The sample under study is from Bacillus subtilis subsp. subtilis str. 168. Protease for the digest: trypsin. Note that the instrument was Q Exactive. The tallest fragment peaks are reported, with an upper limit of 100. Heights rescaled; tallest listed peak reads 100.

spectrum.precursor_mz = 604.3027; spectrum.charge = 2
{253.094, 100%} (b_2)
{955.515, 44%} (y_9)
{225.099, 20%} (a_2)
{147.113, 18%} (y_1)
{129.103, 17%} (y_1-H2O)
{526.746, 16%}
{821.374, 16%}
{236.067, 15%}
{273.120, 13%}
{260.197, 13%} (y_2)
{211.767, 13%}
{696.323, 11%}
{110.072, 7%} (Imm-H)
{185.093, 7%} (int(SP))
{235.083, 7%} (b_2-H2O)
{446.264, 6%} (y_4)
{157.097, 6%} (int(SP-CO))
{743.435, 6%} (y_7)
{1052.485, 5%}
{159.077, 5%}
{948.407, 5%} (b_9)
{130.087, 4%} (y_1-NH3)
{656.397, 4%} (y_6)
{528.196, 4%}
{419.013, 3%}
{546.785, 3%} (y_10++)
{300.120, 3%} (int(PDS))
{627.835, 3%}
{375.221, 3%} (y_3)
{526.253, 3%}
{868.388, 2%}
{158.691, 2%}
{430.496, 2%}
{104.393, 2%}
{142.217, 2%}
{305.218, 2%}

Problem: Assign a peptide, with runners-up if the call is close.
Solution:
  DHPDSPIADLK [confident, 99%]